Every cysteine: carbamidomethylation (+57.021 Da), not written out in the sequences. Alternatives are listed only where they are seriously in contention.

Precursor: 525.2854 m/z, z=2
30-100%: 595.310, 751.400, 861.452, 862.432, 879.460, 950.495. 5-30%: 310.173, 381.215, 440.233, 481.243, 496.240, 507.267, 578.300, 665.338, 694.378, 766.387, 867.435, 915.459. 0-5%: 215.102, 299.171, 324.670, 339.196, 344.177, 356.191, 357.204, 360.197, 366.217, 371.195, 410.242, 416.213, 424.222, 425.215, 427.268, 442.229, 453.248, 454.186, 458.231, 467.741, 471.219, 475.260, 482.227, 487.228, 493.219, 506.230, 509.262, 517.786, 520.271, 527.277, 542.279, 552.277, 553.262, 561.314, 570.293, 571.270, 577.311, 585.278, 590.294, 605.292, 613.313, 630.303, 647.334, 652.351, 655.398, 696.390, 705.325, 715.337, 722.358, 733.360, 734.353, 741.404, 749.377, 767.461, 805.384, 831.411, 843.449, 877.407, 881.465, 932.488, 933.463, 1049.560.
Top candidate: VAQGVVDAYK
Confidence: confident
Mods: none
Elemental formula: C47H76N12O15
Precursor error: +0.9 ppm
From protein: Succinate--CoA ligase [ADP-forming] subunit beta (sucC, A5FHX8)
Protein's organism: Flavobacterium johnsoniae
Neutral mass: 1048.556 Da
Fragment ions: 215.102: internal-VD, 299.171: b3, 310.173: y2, 356.191: b4, 371.195: internal-GVVD, 381.215: y3, 440.233: y8++, 496.240: y4, 595.310: y5, 694.378: y6, 751.400: y7, 861.452: y8-H2O, 862.432: y8-NH3, 879.460: y8, 932.488: y9-H2O, 933.463: y9-NH3, 950.495: y9, 1049.560: precursor

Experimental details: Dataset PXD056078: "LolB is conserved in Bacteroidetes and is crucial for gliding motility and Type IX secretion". Biological source: Flavobacterium johnsoniae. Outer membrane fractions of Flavobacterium johnsoniae wild type and lolA1 or lolB1 deletion strains grown in rich CYE medium were compared by label-free proteomics. The aim was to see which outer membrane proteins and lipoproteins, especially gliding and Type IX secretion components, depend on LolA1 and LolB1. The protein sample was treated with trypsin for digestion. What were the spectra measured on? timsTOF Pro.